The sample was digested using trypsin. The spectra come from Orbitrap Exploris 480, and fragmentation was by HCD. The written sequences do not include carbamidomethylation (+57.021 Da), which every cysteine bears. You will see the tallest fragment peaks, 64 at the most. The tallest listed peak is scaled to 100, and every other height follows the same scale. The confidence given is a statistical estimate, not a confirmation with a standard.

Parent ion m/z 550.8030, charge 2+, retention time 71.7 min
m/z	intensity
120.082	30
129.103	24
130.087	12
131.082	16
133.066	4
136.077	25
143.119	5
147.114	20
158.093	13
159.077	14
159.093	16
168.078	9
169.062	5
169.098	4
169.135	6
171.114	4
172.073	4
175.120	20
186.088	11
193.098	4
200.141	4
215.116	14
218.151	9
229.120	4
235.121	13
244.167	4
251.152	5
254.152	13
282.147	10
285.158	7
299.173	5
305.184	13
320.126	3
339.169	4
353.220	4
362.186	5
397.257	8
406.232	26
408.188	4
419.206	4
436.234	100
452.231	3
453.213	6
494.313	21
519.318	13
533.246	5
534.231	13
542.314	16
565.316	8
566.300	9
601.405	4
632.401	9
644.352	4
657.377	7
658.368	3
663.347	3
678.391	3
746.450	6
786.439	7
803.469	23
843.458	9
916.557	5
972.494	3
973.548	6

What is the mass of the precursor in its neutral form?
Taking the proton mass 1.00728 off the m/z and then multiplying by 2 gives 1099.591 Da.

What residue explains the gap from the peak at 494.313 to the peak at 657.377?
Gap of 163.064 observed, consistent with residue mass 163.063 for tyrosine (Y).

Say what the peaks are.
136.077 immonium Y, 129.103 y1-H2O, 494.313 y4, 147.114 y1, 131.082 a2, 159.093 immonium W, 159.077 b2, 130.087 y1-NH3, 843.458 y6, 397.257 y3, 657.377 y5

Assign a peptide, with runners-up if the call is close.
SAVWYPHLK (confidence 0.99)
Apparently also in the isolation window: QGIGNLITSAK (2+), giving 186.088 b2, 218.151 y2, 299.173 b3, 305.184 y3, 406.232 y4, 519.318 y5, 632.401 y6, 746.450 y7, 803.469 y8, 916.557 y9